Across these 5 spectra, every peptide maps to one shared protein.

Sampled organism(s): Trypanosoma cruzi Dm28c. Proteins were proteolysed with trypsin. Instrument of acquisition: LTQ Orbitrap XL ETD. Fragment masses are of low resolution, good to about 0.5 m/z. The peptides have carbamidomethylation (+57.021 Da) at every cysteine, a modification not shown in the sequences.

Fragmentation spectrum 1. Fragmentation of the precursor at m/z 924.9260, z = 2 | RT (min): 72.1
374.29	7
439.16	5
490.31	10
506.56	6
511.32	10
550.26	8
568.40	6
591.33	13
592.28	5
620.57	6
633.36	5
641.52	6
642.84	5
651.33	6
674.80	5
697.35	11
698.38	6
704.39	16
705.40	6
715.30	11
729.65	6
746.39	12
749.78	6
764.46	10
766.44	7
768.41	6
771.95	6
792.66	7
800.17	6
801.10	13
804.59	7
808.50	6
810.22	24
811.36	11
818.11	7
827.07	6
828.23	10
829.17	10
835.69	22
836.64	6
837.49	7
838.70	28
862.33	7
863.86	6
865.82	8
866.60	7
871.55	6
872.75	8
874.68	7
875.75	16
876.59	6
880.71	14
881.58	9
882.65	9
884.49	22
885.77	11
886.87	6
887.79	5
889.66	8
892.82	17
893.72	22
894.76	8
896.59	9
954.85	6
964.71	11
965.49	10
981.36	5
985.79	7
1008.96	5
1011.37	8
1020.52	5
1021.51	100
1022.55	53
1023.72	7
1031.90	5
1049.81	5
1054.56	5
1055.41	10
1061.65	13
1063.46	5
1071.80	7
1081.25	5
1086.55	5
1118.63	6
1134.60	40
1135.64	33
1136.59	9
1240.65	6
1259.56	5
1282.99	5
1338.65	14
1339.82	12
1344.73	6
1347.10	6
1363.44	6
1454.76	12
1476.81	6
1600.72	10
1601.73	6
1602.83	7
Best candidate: TM(ox)M(ox)DGFLGEMLTTLEK [99%]
Assignments:
mz,ion
490.31,y4
511.32,y9++ or b4
550.26,b5-H2O
591.33,y5
592.28,y5 M+1
697.35,b6-H2O
698.38,b6-H2O M+1
704.39,y6
705.40,y6 M+1
715.30,b6
801.10,y14++
810.22,b7-H2O
811.36,b7-H2O M+1
828.23,b7
1021.51,y9
1022.55,y9 M+1
1134.60,y10
1135.64,y10 M+1
1338.65,y12
1339.82,y12 M+1
1600.72,y14
1601.73,y14 M+1

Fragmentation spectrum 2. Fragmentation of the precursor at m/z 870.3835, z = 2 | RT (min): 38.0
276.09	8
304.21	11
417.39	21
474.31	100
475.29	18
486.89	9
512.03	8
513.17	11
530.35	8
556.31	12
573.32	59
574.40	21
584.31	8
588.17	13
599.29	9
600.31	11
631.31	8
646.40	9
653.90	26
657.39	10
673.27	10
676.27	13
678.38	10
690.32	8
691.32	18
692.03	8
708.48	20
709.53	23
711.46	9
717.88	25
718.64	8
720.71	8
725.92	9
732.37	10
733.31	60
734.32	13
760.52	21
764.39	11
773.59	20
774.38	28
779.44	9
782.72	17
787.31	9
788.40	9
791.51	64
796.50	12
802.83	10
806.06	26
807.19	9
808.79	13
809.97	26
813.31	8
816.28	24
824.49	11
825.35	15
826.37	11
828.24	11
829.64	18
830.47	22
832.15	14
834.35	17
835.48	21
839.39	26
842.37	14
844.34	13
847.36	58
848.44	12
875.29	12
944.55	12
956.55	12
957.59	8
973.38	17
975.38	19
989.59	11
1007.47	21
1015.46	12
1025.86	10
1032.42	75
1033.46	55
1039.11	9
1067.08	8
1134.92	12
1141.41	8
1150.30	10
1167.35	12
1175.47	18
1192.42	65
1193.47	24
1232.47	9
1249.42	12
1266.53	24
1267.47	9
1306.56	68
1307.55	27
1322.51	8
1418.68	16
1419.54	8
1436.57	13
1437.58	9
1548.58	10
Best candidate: GTFQNCGQNCVGLER [99%]
Assignments:
mz,ion
304.21,y2
474.31,y4
475.29,y4 M+1
530.35,b5-H2O
556.31,y5-NH3
573.32,y5
574.40,y5 M+1
653.90,y11++
690.32,b6-H2O
691.32,b6-NH3
717.88,y12++
733.31,y6
734.32,y6 M+1
791.51,y13++
847.36,y7
848.44,y7 M+1
875.29,b8-H2O
975.38,y8
1007.47,b9
1015.46,y9-NH3
1032.42,y9
1033.46,y9 M+1
1167.35,b10
1175.47,y10-NH3
1192.42,y10
1193.47,y10 M+1
1249.42,b11-NH3
1266.53,b11
1267.47,b11 M+1
1306.56,y11
1307.55,y11 M+1
1418.68,b13-H2O
1436.57,b13
1437.58,b13 M+1
1548.58,b14-NH3

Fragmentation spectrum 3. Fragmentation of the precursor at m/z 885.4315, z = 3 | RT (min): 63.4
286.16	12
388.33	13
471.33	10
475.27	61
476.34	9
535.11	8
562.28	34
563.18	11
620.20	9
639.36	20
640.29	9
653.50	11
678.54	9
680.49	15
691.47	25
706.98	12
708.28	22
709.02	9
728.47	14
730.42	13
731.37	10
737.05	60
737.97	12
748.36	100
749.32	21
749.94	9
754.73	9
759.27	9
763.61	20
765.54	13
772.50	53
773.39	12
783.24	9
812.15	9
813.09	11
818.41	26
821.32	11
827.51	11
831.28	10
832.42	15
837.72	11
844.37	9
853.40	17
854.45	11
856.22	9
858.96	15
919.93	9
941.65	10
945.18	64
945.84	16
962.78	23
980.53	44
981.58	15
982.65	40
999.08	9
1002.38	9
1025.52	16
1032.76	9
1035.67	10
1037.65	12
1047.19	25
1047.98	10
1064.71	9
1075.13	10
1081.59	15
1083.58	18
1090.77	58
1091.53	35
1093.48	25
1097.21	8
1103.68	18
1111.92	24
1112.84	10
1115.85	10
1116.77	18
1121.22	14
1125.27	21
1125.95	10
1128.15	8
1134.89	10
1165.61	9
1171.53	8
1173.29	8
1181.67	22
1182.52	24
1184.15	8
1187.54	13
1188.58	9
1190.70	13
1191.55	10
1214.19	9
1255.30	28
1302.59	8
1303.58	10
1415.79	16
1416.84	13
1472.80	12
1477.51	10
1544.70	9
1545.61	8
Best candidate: ALTQGPASQGLYDLGAMTMGESSIQK [99%]
Assignments:
mz,ion
286.16,b3
388.33,y3
471.33,b5
475.27,y4
476.34,y4 M+1
562.28,y5
563.18,y5 M+1
639.36,b7
640.29,b7 M+1
691.47,y6
708.28,b14++ or b8-H2O
730.42,y7-H2O
737.05,b15++
748.36,y7
749.32,y7 M+1
772.50,b16++
945.18,b19-H2O++
980.53,y9
981.58,y9 M+1
982.65,b20++
1047.19,b21++
1090.77,b22++
1093.48,y10-H2O
1121.22,y22++
1181.67,b24-H2O++
1182.52,y11
1187.54,b12
1188.58,b12 M+1
1190.70,b24++
1302.59,b13
1415.79,b14
1416.84,b14 M+1
1472.80,b15

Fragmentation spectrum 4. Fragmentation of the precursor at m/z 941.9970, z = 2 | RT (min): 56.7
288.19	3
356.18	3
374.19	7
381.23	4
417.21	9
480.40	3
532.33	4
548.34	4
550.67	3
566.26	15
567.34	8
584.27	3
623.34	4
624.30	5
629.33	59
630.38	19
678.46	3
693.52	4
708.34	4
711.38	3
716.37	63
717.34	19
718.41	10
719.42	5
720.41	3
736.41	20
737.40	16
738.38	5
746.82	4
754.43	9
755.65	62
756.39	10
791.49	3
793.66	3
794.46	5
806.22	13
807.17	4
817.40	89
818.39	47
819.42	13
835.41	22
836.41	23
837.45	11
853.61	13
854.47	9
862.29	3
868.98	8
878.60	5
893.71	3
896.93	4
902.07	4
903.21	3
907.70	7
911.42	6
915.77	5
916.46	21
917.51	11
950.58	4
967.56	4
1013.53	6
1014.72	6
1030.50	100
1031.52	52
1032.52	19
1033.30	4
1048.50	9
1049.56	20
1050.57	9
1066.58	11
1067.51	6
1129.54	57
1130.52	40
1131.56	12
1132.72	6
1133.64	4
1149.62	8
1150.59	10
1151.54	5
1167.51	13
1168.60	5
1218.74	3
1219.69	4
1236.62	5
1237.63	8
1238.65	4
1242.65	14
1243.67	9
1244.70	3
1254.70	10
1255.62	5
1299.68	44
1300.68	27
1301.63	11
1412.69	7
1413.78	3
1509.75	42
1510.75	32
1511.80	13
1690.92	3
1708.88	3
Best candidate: GTNTPIGLVNVTSPDELR [99%]
Assignments:
mz,ion
288.19,y2
356.18,b4-H2O
374.19,b4
417.21,y3
532.33,y4
566.26,b6-H2O
584.27,b6
623.34,b7-H2O
624.30,b7-NH3
629.33,y5
630.38,y5 M+1
716.37,y6
717.34,y6 M+1
736.41,b8-H2O
754.43,b8
755.65,y14++
806.22,y15++
817.40,y7
818.39,y7 M+1
835.41,b9-H2O
836.41,b9-NH3
837.45,b9-NH3 M+1
853.61,b9
854.47,b9 M+1
916.46,y8
917.51,y8 M+1
950.58,b10-NH3
967.56,b10
1013.53,y9-NH3
1030.50,y9
1031.52,y9 M+1
1048.50,b11-H2O
1049.56,b11-NH3
1050.57,b11-NH3 M+1
1066.58,b11
1067.51,b11 M+1
1129.54,y10
1130.52,y10 M+1
1149.62,b12-H2O
1150.59,b12-NH3
1151.54,b12-NH3 M+1
1167.51,b12
1168.60,b12 M+1
1236.62,b13-H2O
1237.63,b13-NH3
1238.65,b13-NH3 M+1
1242.65,y11
1243.67,y11 M+1
1254.70,b13
1255.62,b13 M+1
1299.68,y12
1300.68,y12 M+1
1412.69,y13
1413.78,y13 M+1
1509.75,y14
1510.75,y14 M+1
1690.92,b17-H2O
1708.88,b17

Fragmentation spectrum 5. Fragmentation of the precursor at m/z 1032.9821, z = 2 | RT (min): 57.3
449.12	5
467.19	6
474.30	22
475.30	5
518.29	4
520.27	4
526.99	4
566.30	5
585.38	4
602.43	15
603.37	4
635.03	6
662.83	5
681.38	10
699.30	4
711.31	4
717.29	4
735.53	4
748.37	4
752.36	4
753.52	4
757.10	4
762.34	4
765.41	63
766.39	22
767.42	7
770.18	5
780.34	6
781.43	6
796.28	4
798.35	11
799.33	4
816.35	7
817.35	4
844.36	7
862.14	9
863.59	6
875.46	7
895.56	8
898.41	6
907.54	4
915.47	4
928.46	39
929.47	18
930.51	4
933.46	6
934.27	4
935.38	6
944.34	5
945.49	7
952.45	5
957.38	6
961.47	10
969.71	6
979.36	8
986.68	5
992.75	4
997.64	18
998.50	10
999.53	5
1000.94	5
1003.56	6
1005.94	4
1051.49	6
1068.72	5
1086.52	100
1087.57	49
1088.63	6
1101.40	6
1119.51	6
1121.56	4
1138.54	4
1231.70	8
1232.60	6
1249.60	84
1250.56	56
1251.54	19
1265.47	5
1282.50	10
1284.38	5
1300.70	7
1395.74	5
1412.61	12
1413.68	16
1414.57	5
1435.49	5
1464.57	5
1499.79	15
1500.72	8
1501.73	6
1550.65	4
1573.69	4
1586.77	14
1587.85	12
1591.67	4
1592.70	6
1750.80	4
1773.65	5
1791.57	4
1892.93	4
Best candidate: VSEYSSYYASYYQSIVR [99%]
Assignments:
mz,ion
474.30,y4
475.30,y4 M+1
566.30,b5
585.38,y5-NH3
602.43,y5
603.37,y5 M+1
748.37,y6-NH3
765.41,y6
766.39,y6 M+1
798.35,b7-H2O
816.35,b7
817.35,b7 M+1
875.46,y14++
928.46,y7
929.47,y7 M+1
961.47,b8-H2O
979.36,b8
1086.52,y9
1087.57,y9 M+1
1119.51,b10-H2O
1249.60,y10
1250.56,y10 M+1
1282.50,b11-H2O
1412.61,y11
1499.79,y12
1500.72,y12 M+1
1573.69,b13-H2O
1586.77,y13
1587.85,y13 M+1
1591.67,b13
1773.65,b15-H2O

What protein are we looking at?
Aldehyde dehydrogenase (TCDM_02137, V5BX52).

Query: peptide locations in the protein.
GTNTPIGLVNVTSPDELR (71-88), TMMDGFLGEMLTTLEK (138-153), VSEYSSYYASYYQSIVR (222-238), GTFQNCGQNCVGLER (322-336), ALTQGPASQGLYDLGAMTMGESSIQK (357-382).

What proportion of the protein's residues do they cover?
The sequence coverage is 92 of 562 residues, equal to 16%.